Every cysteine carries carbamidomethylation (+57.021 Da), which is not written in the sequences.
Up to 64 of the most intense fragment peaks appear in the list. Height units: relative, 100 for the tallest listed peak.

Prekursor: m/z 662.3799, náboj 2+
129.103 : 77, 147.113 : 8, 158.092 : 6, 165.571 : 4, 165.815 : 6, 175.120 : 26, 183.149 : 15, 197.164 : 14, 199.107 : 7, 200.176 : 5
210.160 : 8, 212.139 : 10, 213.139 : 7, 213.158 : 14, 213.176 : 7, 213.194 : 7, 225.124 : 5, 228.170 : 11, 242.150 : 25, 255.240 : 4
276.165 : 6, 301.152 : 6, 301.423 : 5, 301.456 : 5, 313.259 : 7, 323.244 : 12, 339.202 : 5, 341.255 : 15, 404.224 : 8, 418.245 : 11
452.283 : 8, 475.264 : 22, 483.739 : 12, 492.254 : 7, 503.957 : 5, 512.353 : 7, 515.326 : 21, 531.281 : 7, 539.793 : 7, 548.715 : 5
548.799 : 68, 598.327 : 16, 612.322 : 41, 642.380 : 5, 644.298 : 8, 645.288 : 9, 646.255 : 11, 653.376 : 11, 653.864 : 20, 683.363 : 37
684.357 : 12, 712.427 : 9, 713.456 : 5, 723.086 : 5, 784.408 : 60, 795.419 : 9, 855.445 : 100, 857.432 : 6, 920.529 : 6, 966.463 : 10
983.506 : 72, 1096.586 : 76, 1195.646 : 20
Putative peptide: KVLQATAHAQTR
P(correct): 99%
Elemental formula: C56H98N20O17; Calculated mass: 1322.7419 Da; Cleavages seen: 11 of 11; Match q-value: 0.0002; Organism: Danio rerio; Order taken from the database: none
Peaks accounted for:
129.103 : 77 n/a, 147.113 : 8 n/a, 158.092 : 6 y1-NH3, 165.571 : 4 n/a, 165.815 : 6 n/a, 175.120 : 26 y1, 183.149 : 15 n/a, 197.164 : 14 n/a, 199.107 : 7 n/a, 200.176 : 5 a2
210.160 : 8 b2-H2O, 212.139 : 10 n/a, 213.139 : 7 n/a, 213.158 : 14 VL internal, 213.176 : 7 n/a, 213.194 : 7 n/a, 225.124 : 5 n/a, 228.170 : 11 b2, 242.150 : 25 LQ internal, 255.240 : 4 n/a
276.165 : 6 y2, 301.152 : 6 QAT internal, 301.423 : 5 n/a, 301.456 : 5 n/a, 313.259 : 7 a3, 323.244 : 12 b3-H2O, 339.202 : 5 n/a, 341.255 : 15 b3, 404.224 : 8 y3, 418.245 : 11 n/a
452.283 : 8 b4-NH3, 475.264 : 22 y4, 483.739 : 12 y9-NH3²⁺, 492.254 : 7 y9²⁺, 503.957 : 5 n/a, 512.353 : 7 n/a, 515.326 : 21 n/a, 531.281 : 7 n/a, 539.793 : 7 y10-H2O²⁺, 548.715 : 5 n/a
548.799 : 68 y10²⁺, 598.327 : 16 y11²⁺, 612.322 : 41 y5, 642.380 : 5 n/a, 644.298 : 8 n/a, 645.288 : 9 n/a, 646.255 : 11 n/a, 653.376 : 11 precursor-H2O²⁺, 653.864 : 20 precursor-NH3²⁺, 683.363 : 37 y6
684.357 : 12 n/a, 712.427 : 9 b7, 713.456 : 5 n/a, 723.086 : 5 n/a, 784.408 : 60 y7, 795.419 : 9 n/a, 855.445 : 100 y8, 857.432 : 6 n/a, 920.529 : 6 b9, 966.463 : 10 y9-NH3
983.506 : 72 y9, 1096.586 : 76 y10, 1195.646 : 20 y11

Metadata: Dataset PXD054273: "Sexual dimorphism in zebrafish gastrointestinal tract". The sample comes from Danio rerio. Experimental condition: material: gastrointestinal tract. enzyme=trypsin. Run on Q Exactive HF, fragmented with HCD.